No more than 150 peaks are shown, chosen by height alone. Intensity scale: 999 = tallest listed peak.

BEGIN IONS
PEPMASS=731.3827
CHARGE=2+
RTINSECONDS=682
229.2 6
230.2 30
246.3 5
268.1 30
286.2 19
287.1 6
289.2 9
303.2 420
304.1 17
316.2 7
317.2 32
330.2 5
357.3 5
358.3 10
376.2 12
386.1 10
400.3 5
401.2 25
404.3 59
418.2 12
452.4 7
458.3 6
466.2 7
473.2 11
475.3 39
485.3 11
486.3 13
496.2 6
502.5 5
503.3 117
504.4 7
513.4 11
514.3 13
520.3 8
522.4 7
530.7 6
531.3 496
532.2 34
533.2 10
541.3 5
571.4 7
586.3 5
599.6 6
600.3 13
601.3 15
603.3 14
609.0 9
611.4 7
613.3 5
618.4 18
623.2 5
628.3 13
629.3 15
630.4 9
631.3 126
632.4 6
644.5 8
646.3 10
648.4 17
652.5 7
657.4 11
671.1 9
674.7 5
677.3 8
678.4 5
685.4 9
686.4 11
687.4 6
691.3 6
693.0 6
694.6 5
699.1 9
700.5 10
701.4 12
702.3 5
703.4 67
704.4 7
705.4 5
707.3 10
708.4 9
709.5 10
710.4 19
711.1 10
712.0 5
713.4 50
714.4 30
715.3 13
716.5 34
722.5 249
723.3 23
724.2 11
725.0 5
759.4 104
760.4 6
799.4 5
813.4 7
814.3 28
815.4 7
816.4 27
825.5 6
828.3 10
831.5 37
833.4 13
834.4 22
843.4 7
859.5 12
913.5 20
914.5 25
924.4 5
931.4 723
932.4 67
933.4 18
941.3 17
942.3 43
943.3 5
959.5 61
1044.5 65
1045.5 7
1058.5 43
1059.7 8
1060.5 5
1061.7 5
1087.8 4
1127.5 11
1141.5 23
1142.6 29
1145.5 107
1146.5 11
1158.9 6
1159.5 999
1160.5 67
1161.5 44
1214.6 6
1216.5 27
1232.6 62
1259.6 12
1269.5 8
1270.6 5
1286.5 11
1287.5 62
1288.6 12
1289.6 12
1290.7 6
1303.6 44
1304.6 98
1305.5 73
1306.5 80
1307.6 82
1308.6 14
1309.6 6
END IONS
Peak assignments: y(3)+ at 303.2 | y(5)+ at 531.3 | y(7)+ at 703.4 | y(8)+ at 831.5 | y(9)+ at 959.5 | y(10)+ at 1058.5 | y(11)+ at 1145.5 | b(1)+ at 317.2 | b(2)+ at 404.3 | b(3)+ at 503.3 | b(4)+ at 631.3 | b(5)+ at 759.4 | b(6)+ at 816.4 | b(7)+ at 931.4 | b(8)+ at 1044.5 | b(9)+ at 1159.5 | b(10)+ at 1216.5 | b(11)+ at 1287.5 | y(4)-NH3+ at 401.2 | y(8)-NH3+ at 814.3 | y(9)-NH3+ at 942.3 | b(7)-NH3+ at 914.5 | b(9)-H2O+ at 1141.5 | b(9)-NH3+ at 1142.6 | a(3)+ at 475.3 | parent-H2O++ at 722.5 | b(3)+ M+1 at 504.4 | y(5)+ M+1 at 532.2 | b(4)+ M+1 at 632.4 | y(7)+ M+1 at 704.4 | b(5)+ M+1 at 760.4 | y(8)-NH3+ M+1 at 815.4 | b(7)+ M+1 at 932.4 | y(9)-NH3+ M+1 at 943.3 | b(8)+ M+1 at 1045.5 | y(10)+ M+1 at 1059.7 | y(11)+ M+1 at 1146.5 | b(9)+ M+1 at 1160.5 | b(11)+ M+1 at 1288.6
Candidate: (+229.16)-SSVQQGDLDGAR
Match probability: 99%
Calculated mass: 1460.7422 Da; Error: +5.9 ppm; Cleavages seen: 11 of 11; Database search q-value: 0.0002; Taxon: Mus musculus; Order not shown by the fragments: none

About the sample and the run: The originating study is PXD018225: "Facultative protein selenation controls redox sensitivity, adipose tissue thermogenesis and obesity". Sample organism: Mus musculus. Enzymatic digestion was performed using trypsin. Spectra from LTQ Orbitrap Velos, fragmentation method CID. Fragment m/z values are accurate only to about 0.5.